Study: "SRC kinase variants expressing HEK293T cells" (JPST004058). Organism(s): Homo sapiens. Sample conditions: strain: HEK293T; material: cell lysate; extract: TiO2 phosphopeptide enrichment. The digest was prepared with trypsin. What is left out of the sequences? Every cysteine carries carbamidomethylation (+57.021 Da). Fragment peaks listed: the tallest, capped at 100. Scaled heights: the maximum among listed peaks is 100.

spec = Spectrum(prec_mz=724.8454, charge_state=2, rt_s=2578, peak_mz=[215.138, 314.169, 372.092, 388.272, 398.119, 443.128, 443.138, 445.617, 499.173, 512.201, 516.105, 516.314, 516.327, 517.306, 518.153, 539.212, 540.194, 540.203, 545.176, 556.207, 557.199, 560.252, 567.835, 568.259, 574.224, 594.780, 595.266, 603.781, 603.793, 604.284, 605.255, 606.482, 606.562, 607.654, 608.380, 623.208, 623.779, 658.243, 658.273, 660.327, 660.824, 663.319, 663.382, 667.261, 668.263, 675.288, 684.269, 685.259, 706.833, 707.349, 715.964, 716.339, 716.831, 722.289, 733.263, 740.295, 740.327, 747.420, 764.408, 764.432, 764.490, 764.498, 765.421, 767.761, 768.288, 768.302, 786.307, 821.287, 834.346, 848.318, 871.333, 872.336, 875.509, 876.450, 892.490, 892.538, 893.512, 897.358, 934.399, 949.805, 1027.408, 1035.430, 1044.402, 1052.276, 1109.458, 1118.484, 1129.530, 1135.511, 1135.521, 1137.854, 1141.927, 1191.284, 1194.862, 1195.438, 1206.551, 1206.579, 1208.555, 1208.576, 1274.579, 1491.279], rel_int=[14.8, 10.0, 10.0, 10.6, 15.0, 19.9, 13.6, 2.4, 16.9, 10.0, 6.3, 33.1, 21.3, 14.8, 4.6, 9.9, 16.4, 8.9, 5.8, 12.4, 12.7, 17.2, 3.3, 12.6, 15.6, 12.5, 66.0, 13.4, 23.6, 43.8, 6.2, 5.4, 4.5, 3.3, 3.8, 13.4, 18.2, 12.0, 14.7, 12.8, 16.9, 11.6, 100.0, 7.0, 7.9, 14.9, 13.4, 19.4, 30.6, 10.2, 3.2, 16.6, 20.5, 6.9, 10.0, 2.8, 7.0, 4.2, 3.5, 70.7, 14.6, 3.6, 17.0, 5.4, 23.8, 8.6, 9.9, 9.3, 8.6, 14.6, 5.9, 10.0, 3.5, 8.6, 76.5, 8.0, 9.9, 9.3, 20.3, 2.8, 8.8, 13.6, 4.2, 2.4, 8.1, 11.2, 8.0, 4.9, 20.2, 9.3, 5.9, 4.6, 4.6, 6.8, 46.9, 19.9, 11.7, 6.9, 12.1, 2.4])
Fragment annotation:
663.382: y5
892.490: y7
764.432: y6
595.266: y9-NH3²⁺
1206.551: y9
516.314: y4
1135.521: y8
685.259: b5
660.824: y10²⁺+i
716.339: prec-NH3²⁺
215.138: a2
603.781: y9²⁺
660.327: y10²⁺
557.199: b4
568.259: y8²⁺
594.780: y9-H2O²⁺
1274.579: b10
1118.484: y8-NH3
314.169: b3
786.307: b6
768.302: b6-H2O
1044.402: b8-H2O
ID: ELAY[Phospho]QTFEVLR - 0.99
Chemical formula: C63H98N15O22P; Theoretical neutral mass: 1447.6748 Da; Error: +1.0 ppm; Matched intensity: 42%; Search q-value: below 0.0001; From protein: Probable ATP-dependent RNA helicase DDX10 (DDX10, Q13206); Protein positions: 152-162; Order taken from the database: E8-L10